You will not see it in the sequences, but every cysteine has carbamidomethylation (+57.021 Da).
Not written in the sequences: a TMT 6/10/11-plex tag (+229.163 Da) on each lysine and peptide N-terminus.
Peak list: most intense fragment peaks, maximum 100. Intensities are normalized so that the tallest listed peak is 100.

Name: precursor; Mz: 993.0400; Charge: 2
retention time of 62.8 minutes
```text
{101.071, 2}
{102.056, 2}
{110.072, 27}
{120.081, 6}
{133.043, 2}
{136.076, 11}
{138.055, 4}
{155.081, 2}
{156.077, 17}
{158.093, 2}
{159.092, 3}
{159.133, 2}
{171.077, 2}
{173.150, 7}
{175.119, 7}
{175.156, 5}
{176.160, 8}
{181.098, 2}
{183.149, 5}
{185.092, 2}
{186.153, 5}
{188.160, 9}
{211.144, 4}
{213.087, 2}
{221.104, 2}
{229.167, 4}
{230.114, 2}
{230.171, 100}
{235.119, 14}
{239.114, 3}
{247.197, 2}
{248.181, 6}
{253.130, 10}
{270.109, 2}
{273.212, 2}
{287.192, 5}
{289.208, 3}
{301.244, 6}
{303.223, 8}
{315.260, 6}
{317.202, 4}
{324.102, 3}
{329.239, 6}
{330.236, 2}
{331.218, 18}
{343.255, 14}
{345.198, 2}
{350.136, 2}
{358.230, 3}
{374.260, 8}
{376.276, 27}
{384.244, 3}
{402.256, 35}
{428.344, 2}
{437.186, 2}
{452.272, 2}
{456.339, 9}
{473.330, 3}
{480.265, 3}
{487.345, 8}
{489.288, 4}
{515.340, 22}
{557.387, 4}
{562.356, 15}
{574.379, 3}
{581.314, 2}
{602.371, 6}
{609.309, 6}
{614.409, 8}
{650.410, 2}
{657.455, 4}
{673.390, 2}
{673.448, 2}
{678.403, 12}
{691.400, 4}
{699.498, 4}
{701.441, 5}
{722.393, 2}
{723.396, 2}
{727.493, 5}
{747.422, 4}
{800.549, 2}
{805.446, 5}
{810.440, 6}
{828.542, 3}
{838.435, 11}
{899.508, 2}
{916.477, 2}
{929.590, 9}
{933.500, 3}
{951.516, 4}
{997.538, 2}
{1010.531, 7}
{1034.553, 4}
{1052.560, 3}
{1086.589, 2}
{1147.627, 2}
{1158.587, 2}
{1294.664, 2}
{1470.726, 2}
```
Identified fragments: y1 +K = 376.276; y2 +W = 562.356; y3 +E = 691.400; y4 +N = 805.446; y5 +Q = 933.500; y6 +T = 1034.553; y7 +L = 1147.627; y9 +YC = 1470.726; b1 +T = 331.218; b2 +A = 402.256; b3 +I = 515.340; b4 +Y = 678.403; b5 +C = 838.435; b6 +L = 951.516; b7 +T = 1052.560; b9 +QN = 1294.664; y3-H2O = 673.390; y5-NH3 = 916.477; b2-H2O = 384.244; a1 = 303.223; a2 = 374.260; a3 = 487.345; a4 = 650.410; a5 = 810.440; internal IYC = 437.186; Q immonium = 101.071; E immonium = 102.056; C(cam) immonium = 133.043; Y immonium = 136.076; W immonium = 159.092; tag ion = 230.171
Call: TAIYCLTQNEWK
Conf.: near certain
Modified residues: only the fixed ones
Matched intensity: 50%
Bond coverage: 11 of 11
Protein: DCN1-like protein 2 (Dcun1d2, Q8BZJ7)
Location: 25-36
Order not shown by the fragments: none

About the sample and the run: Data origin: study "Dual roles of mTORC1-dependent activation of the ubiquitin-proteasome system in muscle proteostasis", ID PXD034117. The biological material was derived from Mus musculus. The sample: material: skeletal muscle. The sample was digested using trypsin. Mass spectrometer used: Q Exactive HF.